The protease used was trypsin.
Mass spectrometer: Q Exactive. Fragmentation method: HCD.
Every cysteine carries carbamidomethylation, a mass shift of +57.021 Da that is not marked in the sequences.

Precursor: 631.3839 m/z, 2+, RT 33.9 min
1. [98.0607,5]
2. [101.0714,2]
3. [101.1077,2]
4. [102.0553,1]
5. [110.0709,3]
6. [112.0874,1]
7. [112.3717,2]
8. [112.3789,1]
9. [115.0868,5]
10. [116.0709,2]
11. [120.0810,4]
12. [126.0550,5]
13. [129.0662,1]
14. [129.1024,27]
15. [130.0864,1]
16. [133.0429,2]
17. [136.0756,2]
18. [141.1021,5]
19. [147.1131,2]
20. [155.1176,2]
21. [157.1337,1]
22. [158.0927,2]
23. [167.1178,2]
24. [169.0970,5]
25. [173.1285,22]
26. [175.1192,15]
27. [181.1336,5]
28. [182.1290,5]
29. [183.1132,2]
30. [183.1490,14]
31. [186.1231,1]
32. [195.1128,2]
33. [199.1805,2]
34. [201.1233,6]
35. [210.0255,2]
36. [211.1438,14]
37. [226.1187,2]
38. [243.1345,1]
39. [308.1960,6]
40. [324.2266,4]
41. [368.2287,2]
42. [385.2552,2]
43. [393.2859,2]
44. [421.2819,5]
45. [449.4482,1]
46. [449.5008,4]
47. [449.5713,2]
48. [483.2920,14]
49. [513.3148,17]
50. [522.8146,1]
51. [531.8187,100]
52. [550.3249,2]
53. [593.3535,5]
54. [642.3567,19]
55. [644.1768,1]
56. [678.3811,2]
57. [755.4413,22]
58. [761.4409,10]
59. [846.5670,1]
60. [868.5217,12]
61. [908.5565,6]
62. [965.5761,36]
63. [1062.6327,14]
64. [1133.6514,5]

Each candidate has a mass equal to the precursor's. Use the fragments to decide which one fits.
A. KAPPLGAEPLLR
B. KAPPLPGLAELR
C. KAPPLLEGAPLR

Candidate C, KAPPLLEGAPLR.

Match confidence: almost certain
Assignments:
y(1) 175.1192
y(3) 385.2552
y(5) 513.3148
y(6) 642.3567
y(7) 755.4413
y(8) 868.5217
y(9) 965.5761
y(9)^2+ 483.2920
y(10) 1062.6327
y(10)^2+ 531.8187
y(1)-NH3 158.0927
y(3)-NH3 368.2287
y(10)-H2O^2+ 522.8146
b(2)-H2O 182.1290
b(2)-NH3 183.1132
a(1) 101.1077
internal GA-CO 101.0714
internal GA 129.0662
internal AP-CO 141.1021
internal PP-CO 167.1178
internal AP 169.0970
internal PL-CO 183.1490
internal PP 195.1128
internal PL 211.1438
internal GAP 226.1187
internal LE 243.1345
internal PPL 308.1960
internal PLL 324.2266
internal PPLL 421.2819
internal PPLLE 550.3249
imm E 102.0553
imm R-NH3 112.0874